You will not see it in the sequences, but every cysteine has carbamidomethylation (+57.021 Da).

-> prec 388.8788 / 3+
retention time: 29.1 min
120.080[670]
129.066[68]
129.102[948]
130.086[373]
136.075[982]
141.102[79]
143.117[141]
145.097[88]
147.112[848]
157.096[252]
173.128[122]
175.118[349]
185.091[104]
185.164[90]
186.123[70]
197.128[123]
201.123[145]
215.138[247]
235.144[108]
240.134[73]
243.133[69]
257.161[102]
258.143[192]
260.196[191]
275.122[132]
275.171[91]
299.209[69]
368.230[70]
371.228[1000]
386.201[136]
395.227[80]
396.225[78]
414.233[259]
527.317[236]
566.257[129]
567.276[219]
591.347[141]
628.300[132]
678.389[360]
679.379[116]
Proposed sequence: KGIDLAYEQK (99%)
PTMs: none
Calculated monoisotopic mass: 1163.6186 Da
Matched intensity: 48%
Cleavages seen: 7 of 9
Species: Fervidobacterium pennivorans
Neutral mass: 1163.615 Da
Labelled peaks:
  129.102 y1-H2O
  130.086 y1-NH3
  136.075 imm(Y)
  141.102 b3-H2O++
  147.112 y1
  186.123 b2
  257.161 y2-H2O
  258.143 y2-NH3
  275.171 y2
  299.209 b3
  386.201 y3-H2O
  396.225 b4-H2O
  414.233 b4
  527.317 b5
  567.276 y4

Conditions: The origin of the sample is Fervidobacterium pennivorans DSM 9078. Sample conditions: strain: DSM 9078; genome: CP003260. The proteins were cleaved with trypsin. Run on Orbitrap Exploris 480.